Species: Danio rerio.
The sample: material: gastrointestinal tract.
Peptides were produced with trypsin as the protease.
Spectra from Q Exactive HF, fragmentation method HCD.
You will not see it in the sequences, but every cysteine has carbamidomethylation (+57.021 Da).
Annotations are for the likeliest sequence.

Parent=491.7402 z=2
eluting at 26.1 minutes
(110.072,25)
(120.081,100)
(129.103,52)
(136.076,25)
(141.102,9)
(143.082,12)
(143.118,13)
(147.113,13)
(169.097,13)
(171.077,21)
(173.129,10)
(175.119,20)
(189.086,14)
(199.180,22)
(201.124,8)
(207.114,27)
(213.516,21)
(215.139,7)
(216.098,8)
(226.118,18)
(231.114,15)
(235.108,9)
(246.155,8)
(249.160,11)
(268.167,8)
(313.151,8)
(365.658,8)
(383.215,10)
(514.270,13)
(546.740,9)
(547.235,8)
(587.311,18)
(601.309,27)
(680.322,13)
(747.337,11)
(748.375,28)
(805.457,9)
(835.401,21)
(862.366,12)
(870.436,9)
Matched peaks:
- immonium F, 120.08
- y6, 748.38
- a2, 207.11
- y5, 601.31
- y7, 835.40
- y1, 175.12
- y4, 514.27
- b2, 235.11
Call: FSFSQNPR (99%)
Monoisotopic mass: 981.4668 Da; Precursor error: -1.0 ppm; Neutral mass: 981.466 Da; Peptide ends: one end was not made by the enzyme